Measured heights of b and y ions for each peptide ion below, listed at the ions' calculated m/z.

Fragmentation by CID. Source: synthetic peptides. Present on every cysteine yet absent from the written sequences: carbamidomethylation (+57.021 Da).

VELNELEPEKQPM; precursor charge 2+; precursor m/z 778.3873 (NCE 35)
247.111	28	y2
375.170	3	y3
486.247	2	y8²⁺
503.265	4	y4
550.768	1	y9²⁺
585.288	4	b5
632.307	1	y5
655.335	5	b11²⁺
664.332	6	y11²⁺
698.372	5	b6
703.862	5	b12²⁺
728.853	4	y12²⁺
729.360	54	y6
827.415	21	b7
858.403	8	y7
971.487	5	y8
1053.510	5	b9
1100.529	2	y9
1181.605	14	b10
1214.572	2	y10
1309.663	100	b11
1327.656	1	y11

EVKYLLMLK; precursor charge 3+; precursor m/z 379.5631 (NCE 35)
130.602	2	y2²⁺
147.113	3	y1
196.122	11	y3²⁺
252.664	32	y4²⁺
260.197	15	y2
309.206	5	y5²⁺
317.184	1	b5²⁺
357.213	3	b3
373.726	5	b6²⁺
391.237	100	y3
454.786	3	y7²⁺
495.788	2	b8²⁺
504.321	52	y4
520.277	1	b4
617.405	6	y5

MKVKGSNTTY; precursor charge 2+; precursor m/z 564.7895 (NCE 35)
182.081	12	y1
260.143	30	b2
283.129	26	y2
359.211	29	b3
384.177	5	y3
385.688	2	y7²⁺
423.729	8	b8²⁺
435.222	3	y8²⁺
474.253	100	b9²⁺
487.306	24	b4
498.219	4	y4
499.269	21	y9²⁺
544.328	6	b5
585.251	1	y5
631.360	10	b6
642.273	11	y6
745.403	13	b7
770.368	32	y7
846.450	31	b8
869.436	86	y8
947.498	22	b9
997.531	5	y9

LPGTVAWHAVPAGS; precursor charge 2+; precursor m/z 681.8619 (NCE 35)
268.166	1	b3
331.161	37	y4
430.230	2	y5
431.732	1	b8²⁺
448.225	1	y9²⁺
467.251	3	b9²⁺
468.282	2	b5
497.759	3	y10²⁺
516.785	4	b10²⁺
539.319	2	b6
548.283	9	y11²⁺
565.311	8	b11²⁺
576.793	9	y12²⁺
600.830	8	b12²⁺
625.320	14	y13²⁺
629.341	100	b13²⁺
638.326	5	y7
824.405	2	y8
862.457	3	b8
895.442	4	y9
933.494	4	b9
994.510	3	y10
1032.562	91	b10
1152.580	2	y12

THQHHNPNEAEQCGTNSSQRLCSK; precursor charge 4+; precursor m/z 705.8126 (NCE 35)
221.792	2	y5³⁺
234.145	2	y2
239.114	14	b2
252.619	5	b4²⁺
293.489	2	y7³⁺
321.149	1	b5²⁺
332.184	2	y5²⁺
360.514	3	y9³⁺
365.829	1	b9³⁺
367.172	7	b3
378.170	32	b6²⁺
389.508	2	b10³⁺
394.175	5	y3
413.203	2	y11³⁺
426.697	3	b7²⁺
432.522	2	b11³⁺
466.547	2	y12³⁺
475.208	3	b12³⁺
483.245	12	y8²⁺
504.231	6	b4
507.260	6	y4
509.233	7	y13³⁺
528.552	1	b13³⁺
540.267	17	y9²⁺
548.239	36	b9²⁺
552.247	2	y14³⁺
575.926	9	y15³⁺
581.241	2	b15³⁺
583.758	15	b10²⁺
590.791	8	y10²⁺
619.301	32	y11²⁺
641.290	29	b5
648.279	28	b11²⁺
656.955	17	y17³⁺
663.361	8	y5
677.277	9	b18³⁺
689.306	100	y18³⁺
699.317	15	y12²⁺
712.309	2	b12²⁺
719.963	2	b19³⁺
727.320	4	y19³⁺
755.333	64	b6
763.346	38	y13²⁺
771.997	5	b20³⁺
773.006	19	y20³⁺
791.419	1	y6
792.324	7	b13²⁺
809.692	5	b21³⁺
818.693	21	y21³⁺
820.835	3	b14²⁺
827.867	53	y14²⁺
852.386	3	b7
861.379	13	y22³⁺
863.386	60	y15²⁺
871.358	3	b15²⁺
878.451	1	y7
892.046	2	b23³⁺
927.907	30	y16²⁺
928.380	12	b16²⁺
965.483	6	y8
966.429	5	b8
971.896	3	b17²⁺
984.929	14	y17²⁺
1033.455	100	y18²⁺
1079.526	7	y9
1090.476	11	y19²⁺
1157.492	1	b20²⁺
1159.006	1	y20²⁺
1295.551	2	b11

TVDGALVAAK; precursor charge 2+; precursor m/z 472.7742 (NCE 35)
201.123	27	b2
289.187	3	y3
316.150	5	b3
388.255	4	y4
444.209	4	b5
501.340	4	y5
557.293	2	b6
572.377	2	y6
629.398	8	y7
656.361	1	b7
744.425	100	y8
798.436	1	b9

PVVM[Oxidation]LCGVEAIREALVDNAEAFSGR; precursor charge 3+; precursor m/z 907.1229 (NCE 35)
296.197	5	b3
319.172	2	y3
443.232	9	b4
466.241	4	y4
537.278	12	y5
556.316	8	b5
625.312	2	y12²⁺
666.321	14	y6
671.354	5	b12²⁺
689.833	2	y13²⁺
716.347	8	b6
735.876	5	b13²⁺
737.358	12	y7
767.884	21	y14²⁺
771.394	24	b14²⁺
773.368	3	b7
824.426	14	y15²⁺
827.936	25	b15²⁺
851.401	41	y8
859.945	13	y16²⁺
872.437	7	b8
877.471	15	b16²⁺
924.466	30	y17²⁺
934.984	14	b17²⁺
966.428	30	y9
974.000	5	y18²⁺
992.006	5	b18²⁺
1001.479	5	b9
1002.511	68	y19²⁺
1027.524	8	b19²⁺
1065.496	24	y10
1072.517	5	b10
1082.526	100	y20²⁺
1092.045	7	b20²⁺
1127.564	3	b21²⁺
1139.068	78	y21²⁺
1178.580	10	y11
1185.601	6	b11
1201.098	2	b22²⁺
1212.586	68	y22²⁺
1244.614	2	b23²⁺
1249.617	3	y12
1262.120	86	y23²⁺
1273.125	1	b24²⁺
1311.654	10	y24²⁺
1341.702	5	b12
1378.660	3	y13
1541.781	1	b14
1654.865	1	b15

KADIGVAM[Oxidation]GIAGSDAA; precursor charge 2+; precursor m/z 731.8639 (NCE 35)
276.119	3	y3
315.166	4	b3
363.151	2	y4
401.710	16	b8²⁺
420.173	10	y5
428.250	12	b4
430.221	1	b9²⁺
485.272	4	b5
486.763	2	b10²⁺
491.210	36	y6
522.281	5	b11²⁺
550.792	3	b12²⁺
584.340	45	b6
594.308	8	b13²⁺
604.294	5	y7
651.822	47	b14²⁺
655.377	26	b7
661.315	20	y8
687.340	100	b15²⁺
802.413	19	b8
808.351	13	y9
859.434	4	b9
879.388	35	y10
972.518	72	b10
978.456	4	y11
1035.478	16	y12
1043.555	36	b11
1100.577	8	b12
1148.562	5	y13
1187.609	6	b13
1263.589	3	y14
1302.636	3	b14
1334.626	2	y15

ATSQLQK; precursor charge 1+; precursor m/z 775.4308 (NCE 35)
260.124	3	b3
275.171	30	y2
388.255	95	y3
501.267	100	b5
516.314	28	y4
603.346	93	y5
629.325	54	b6
704.394	13	y6

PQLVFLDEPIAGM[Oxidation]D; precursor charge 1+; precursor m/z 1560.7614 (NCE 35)
438.271	3	b4
522.223	2	y5
585.340	13	b5
619.276	78	y6
698.424	30	b6
748.318	22	y7
813.451	64	b7
863.345	12	y8
942.493	97	b8
976.429	20	y9
1039.546	11	b9
1123.498	47	y10
1152.630	71	b10
1222.566	13	y11
1223.667	100	b11
1280.688	34	b12
1335.650	14	y12
1427.724	60	b13
1463.709	1	y13